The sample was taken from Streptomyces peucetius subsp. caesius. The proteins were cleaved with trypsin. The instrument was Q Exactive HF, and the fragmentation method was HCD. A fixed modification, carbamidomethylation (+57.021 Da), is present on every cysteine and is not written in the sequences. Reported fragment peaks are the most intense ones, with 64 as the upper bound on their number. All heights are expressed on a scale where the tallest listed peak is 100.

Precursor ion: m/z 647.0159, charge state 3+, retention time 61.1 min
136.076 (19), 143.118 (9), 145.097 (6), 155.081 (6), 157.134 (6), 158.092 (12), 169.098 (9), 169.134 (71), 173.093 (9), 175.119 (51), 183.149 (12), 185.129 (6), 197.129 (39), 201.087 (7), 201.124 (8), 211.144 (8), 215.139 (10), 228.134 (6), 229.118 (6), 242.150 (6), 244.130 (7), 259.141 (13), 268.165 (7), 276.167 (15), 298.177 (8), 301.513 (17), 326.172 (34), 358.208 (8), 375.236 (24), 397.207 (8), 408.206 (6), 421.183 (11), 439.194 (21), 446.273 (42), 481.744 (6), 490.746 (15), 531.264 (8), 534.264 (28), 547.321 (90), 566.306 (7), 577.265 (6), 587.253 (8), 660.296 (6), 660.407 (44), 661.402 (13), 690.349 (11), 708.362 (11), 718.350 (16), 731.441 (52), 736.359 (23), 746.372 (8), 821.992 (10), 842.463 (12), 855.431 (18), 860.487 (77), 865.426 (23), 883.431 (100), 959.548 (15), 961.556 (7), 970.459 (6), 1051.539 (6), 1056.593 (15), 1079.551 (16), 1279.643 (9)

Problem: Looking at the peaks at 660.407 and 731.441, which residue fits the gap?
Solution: Taking the difference yields 71.034, in agreement with alanine (A), residue mass 71.037.

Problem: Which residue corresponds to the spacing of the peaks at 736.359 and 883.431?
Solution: Here the gap is 147.072, a match for phenylalanine (F) with its residue mass of 147.068.

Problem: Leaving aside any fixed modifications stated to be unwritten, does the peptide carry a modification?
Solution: None to report.

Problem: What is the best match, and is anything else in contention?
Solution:
* ETAHPSLFPVEALTAVTR | high

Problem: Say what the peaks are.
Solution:
y1	175.119
y2	276.167
y3	375.236
y4	446.273
y5	547.321
y6	660.407
y7	731.441
y8	860.487
y9	959.548
b4	439.194
b7	736.359
b8	883.431
b9^2+	490.746
b10	1079.551
b12	1279.643
y1-17	158.092
y2-17	259.141
y3-17	358.208
b4-18	421.183
b7-18	718.350
b8-18	865.426
b9-18^2+	481.744
a8	855.431
internal TA-28	145.097
internal TA-18	155.081
internal AL-28	157.134
internal PV-28	169.134
internal TA	173.093
internal AL	185.129
internal PV	197.129
internal EA	201.087
internal SL	201.124
internal LT	215.139
internal VE	229.118
internal PSL	298.177
internal PVE	326.172
internal PVEA	397.207

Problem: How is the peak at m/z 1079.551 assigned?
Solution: Peak at m/z 1079.551, assigned b10: the first 10 residues (ETAHPSLFPV), charge 1+.